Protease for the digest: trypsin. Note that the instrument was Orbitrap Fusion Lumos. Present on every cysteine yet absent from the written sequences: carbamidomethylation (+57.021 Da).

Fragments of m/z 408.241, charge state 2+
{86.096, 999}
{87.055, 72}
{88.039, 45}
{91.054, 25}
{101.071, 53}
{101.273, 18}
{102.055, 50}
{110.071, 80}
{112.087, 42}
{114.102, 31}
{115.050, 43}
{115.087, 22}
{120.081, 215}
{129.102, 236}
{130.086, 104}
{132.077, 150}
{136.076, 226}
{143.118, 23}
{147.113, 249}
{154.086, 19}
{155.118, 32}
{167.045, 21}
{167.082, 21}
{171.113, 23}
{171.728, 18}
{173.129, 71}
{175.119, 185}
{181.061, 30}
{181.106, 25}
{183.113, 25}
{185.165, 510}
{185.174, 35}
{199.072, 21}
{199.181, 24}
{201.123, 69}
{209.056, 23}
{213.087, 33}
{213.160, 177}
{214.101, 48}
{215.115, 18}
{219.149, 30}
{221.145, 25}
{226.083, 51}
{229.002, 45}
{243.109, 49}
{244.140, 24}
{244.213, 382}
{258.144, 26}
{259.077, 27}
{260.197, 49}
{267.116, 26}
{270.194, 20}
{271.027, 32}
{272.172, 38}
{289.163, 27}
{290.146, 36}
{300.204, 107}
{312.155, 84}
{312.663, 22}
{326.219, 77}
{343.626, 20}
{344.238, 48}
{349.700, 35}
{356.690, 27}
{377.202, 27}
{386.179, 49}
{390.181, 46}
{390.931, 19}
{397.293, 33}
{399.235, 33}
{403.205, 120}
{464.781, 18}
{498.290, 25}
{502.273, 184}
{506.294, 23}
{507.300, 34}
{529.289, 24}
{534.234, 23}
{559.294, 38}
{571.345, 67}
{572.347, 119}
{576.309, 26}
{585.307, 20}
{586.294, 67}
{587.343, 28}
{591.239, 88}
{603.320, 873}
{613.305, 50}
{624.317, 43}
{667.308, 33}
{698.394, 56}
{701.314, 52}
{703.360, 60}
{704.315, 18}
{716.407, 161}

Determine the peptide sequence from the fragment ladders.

Neutral precursor mass: 814.467 Da, from m/z 408.241 at charge 2+.

In the y series, reading runs from the C-terminus and begins at water plus a proton (19.018):
y1 175.119: +156.101 = R
y2 289.163: +114.044 = N
y3 403.205: +114.042 = N
y4 502.273: +99.068 = V
y5 603.320: +101.047 = T
y6 716.407: +113.087 = L/I
Interval from the last y ion to the full peptide (MH+): 99.07 = V

Peptide: VLTVNNR | calculated mass: 814.466 Da. The masses do not tell L from I, so that choice is not read from the ladders.

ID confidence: near certain
Assignments: [(175.119, "y1 +R"), (289.163, "y2 +N"), (403.205, "y3 +N"), (502.273, "y4 +V"), (603.320, "y5 +T"), (716.407, "y6 +L"), (213.160, "b2 +VL"), (386.179, "y3-NH3"), (585.307, "y5-H2O"), (586.294, "y5-NH3"), (698.394, "y6-H2O"), (349.700, "y6-H2O++"), (185.165, "a2"), (399.235, "precursor-H2O++"), (173.129, "internal-TV-CO"), (183.113, "internal-TV-H2O"), (201.123, "internal-TV"), (86.096, "L/I immonium"), (87.055, "N immonium"), (112.087, "R-NH3 immonium")]